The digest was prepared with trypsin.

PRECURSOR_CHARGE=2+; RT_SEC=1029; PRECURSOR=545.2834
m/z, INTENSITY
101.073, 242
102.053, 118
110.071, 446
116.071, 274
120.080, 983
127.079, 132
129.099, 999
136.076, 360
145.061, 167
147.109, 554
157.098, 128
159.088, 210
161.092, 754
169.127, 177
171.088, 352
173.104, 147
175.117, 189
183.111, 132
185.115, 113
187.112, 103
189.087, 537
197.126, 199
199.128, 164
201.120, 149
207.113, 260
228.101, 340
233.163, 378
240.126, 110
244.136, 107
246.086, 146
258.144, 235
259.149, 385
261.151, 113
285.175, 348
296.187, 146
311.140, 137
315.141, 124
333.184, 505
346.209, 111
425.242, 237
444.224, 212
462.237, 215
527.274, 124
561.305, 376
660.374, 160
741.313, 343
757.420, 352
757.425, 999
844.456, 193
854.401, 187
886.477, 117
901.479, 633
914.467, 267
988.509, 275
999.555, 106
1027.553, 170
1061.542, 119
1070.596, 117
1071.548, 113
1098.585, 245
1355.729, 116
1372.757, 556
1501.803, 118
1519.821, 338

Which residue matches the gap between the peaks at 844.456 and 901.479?
With a residue mass of 57.021, glycine (G) matches the gap of 57.023.

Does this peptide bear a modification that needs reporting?
No modifications to list.

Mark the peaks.
462.237 is y3, 561.305 is y4, 660.374 is y5, 757.425 is y6, 844.456 is y7, 901.479 is y8, 988.509 is y9, 189.087 is b2, 444.224 is y3-H2O, 228.101 is b3-H2O, 161.092 is a2, 425.242 is internal PVVE

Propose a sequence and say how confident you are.
TSGSPVVEWK
Reliability: 99%
Other contenders: none
Looks chimeric with: IFSGNRPTTSILAQK/3 at m/z 544.97, with 346.209 is y3, 1061.542 is b10, 1372.757 is y13, 1519.821 is y14